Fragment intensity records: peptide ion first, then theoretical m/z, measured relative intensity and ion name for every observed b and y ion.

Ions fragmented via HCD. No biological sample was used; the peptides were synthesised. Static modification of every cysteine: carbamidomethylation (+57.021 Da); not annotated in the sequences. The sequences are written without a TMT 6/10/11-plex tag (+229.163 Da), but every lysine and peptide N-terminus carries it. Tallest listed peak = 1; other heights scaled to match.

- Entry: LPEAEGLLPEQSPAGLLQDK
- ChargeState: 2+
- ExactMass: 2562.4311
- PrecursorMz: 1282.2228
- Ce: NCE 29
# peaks
343.254 [0.450] = b1
376.276 [0.430] = y1
440.307 [0.010] = b2
491.303 [0.100] = y2
569.350 [0.110] = b3
619.361 [0.130] = y3
640.387 [0.080] = b4
732.445 [0.120] = y4
756.417 [0.030] = y12++
769.429 [0.210] = b5
812.959 [0.020] = y13++
826.451 [0.090] = b6
845.529 [0.040] = y5
902.551 [0.100] = y6
939.535 [0.430] = b7
973.588 [0.020] = y7
1052.619 [1.000] = b8
1070.641 [0.320] = y8
1111.099 [0.170] = y19++
1149.672 [0.010] = b9
1157.673 [0.170] = y9
1278.714 [0.080] = b10
1285.731 [0.090] = y10
1406.773 [0.080] = b11
1414.774 [0.030] = y11
1493.805 [0.140] = b12
1511.827 [0.950] = y12
1624.911 [0.170] = y13
1661.895 [0.020] = b14
1737.995 [0.030] = y14
1795.016 [0.110] = y15
1832.000 [0.030] = b16
1924.059 [0.020] = y16
1945.084 [0.030] = b17
1995.096 [0.030] = y17

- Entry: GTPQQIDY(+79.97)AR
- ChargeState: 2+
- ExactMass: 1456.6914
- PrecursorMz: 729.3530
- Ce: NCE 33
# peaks
175.119 [1.000] = y1
246.156 [0.080] = y2
287.192 [0.210] = b1
388.239 [0.880] = b2
489.186 [0.770] = y3
535.737 [0.050] = y8++
604.213 [0.140] = y4
613.351 [0.190] = b4
717.297 [0.110] = y5
741.409 [0.300] = b5
845.355 [0.030] = y6
854.493 [0.180] = b6
969.520 [0.460] = b7
1070.467 [0.600] = y8
1171.514 [0.070] = y9
1212.550 [0.060] = b8
1283.587 [0.220] = b9

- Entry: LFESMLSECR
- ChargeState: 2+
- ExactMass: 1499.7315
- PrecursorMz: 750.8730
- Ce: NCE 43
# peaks
175.119 [0.650] = y1
335.150 [1.000] = y2
343.254 [0.950] = b1
464.192 [0.080] = y3
490.323 [0.330] = b2
551.224 [0.150] = y4
619.365 [0.480] = b3
664.308 [0.110] = y5
706.397 [0.740] = b4
795.349 [0.090] = y6
837.438 [0.450] = b5
882.381 [0.290] = y7
950.522 [0.120] = b6
1011.423 [0.080] = y8
1037.554 [0.080] = b7
1158.492 [0.230] = y9
1166.596 [0.030] = b8

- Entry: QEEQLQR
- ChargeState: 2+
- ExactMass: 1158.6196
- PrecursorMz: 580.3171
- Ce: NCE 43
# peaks
175.119 [0.920] = y1
303.178 [0.100] = y2
358.229 [0.370] = b1
416.262 [0.100] = y3
487.271 [0.510] = b2
544.320 [0.280] = y4
616.314 [0.710] = b3
673.363 [0.280] = y5
744.373 [1.000] = b4
802.405 [0.250] = y6
857.457 [0.280] = b5

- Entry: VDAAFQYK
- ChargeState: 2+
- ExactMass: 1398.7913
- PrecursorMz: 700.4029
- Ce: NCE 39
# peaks
329.239 [0.400] = b1
376.276 [0.470] = y1
444.266 [1.000] = b2
515.303 [0.430] = b3
539.339 [0.460] = y2
586.340 [0.550] = b4
667.398 [0.270] = y3
733.408 [0.360] = b5
814.466 [0.220] = y4
861.467 [0.330] = b6
885.503 [0.150] = y5
956.540 [0.220] = y6
1024.530 [0.100] = b7
1071.567 [0.200] = y7

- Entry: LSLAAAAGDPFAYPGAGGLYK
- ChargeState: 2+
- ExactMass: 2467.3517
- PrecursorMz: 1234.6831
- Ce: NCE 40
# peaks
343.254 [0.370] = b1
376.276 [0.380] = y1
430.286 [0.550] = b2
539.339 [0.310] = y2
543.370 [0.480] = b3
614.407 [0.740] = b4
652.423 [0.080] = y3
685.445 [0.650] = b5
709.445 [0.110] = y4
756.482 [0.440] = b6
766.466 [0.230] = y5
827.519 [0.230] = b7
837.503 [0.110] = y6
884.540 [0.100] = b8
894.525 [0.090] = y7
991.577 [1.000] = y8
999.567 [0.680] = b9
1096.620 [0.020] = b10
1154.641 [0.170] = y9
1243.688 [0.070] = b11
1314.725 [0.080] = b12
1372.746 [0.020] = y11
1469.799 [0.150] = y12
1477.789 [0.020] = b13
1641.847 [0.010] = y14

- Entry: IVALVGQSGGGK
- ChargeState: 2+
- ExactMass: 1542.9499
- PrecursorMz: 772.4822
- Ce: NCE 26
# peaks
343.254 [0.490] = b1
376.276 [0.080] = y1
433.297 [0.060] = y2
442.323 [0.470] = b2
490.319 [0.060] = y3
513.360 [0.400] = b3
547.340 [0.210] = y4
601.359 [0.020] = y11++
626.444 [0.610] = b4
634.372 [0.280] = y5
725.512 [0.710] = b5
762.431 [0.140] = y6
782.534 [0.150] = b6
819.452 [1.000] = y7
910.592 [0.160] = b7
918.521 [0.460] = y8
997.624 [0.100] = b8
1031.605 [0.240] = y9
1054.646 [0.030] = b9
1102.642 [0.330] = y10
1111.667 [0.030] = b10
1168.689 [0.030] = b11
1201.710 [0.350] = y11